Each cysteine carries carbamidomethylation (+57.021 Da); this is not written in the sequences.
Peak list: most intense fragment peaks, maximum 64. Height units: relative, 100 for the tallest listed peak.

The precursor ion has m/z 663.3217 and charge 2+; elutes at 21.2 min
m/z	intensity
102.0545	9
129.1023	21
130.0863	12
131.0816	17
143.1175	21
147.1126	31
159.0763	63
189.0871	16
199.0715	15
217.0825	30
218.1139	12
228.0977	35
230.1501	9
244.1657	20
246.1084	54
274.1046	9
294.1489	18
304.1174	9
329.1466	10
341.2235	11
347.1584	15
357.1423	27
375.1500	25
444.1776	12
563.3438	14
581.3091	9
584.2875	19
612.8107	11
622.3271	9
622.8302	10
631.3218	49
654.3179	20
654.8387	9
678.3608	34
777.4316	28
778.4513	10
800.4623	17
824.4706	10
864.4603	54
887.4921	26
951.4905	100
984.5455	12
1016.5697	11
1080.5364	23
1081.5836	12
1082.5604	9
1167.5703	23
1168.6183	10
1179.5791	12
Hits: {"TGSESSVDRLM[Oxidation]K": "very high"}
Formula: C52H92N16O22S
Monoisotopic mass: 1324.6293 Da
Explained intensity: 79%
Backbone bonds with an ion: 8 of 11
Protein match: Coatomer subunit gamma-2 (COPG2, Q9UBF2)
Location: 351-362
Protein's organism: Homo sapiens
Observed mass: 1324.629 Da
Peak labels:
ion	m/z
y1	147.1126
y2	294.1489
y5	678.3608
y6	777.4316
y7	864.4603
y8	951.4905
y9	1080.5364
y10	1167.5703
y10++	584.2875
b2	159.0763
b3	246.1084
b4	375.1500
y1-H2O	129.1023
y1-NH3	130.0863
y2-CH4SO	230.1501
y7-CH4SO	800.4623
y8-CH4SO	887.4921
b3-H2O	228.0977
b4-H2O	357.1423
b5-H2O	444.1776
a2	131.0816
a3	218.1139
a4	347.1584
precursor-CH4SO++	631.3218
precursor-H2O++	654.3179
internal SE-CO	189.0871
internal SE-H2O	199.0715
internal SE	217.0825
internal GSE	274.1046
imm. E	102.0545

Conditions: The sample was obtained from Homo sapiens. Peptides were generated by digestion with trypsin. The data were collected using HCD fragmentation.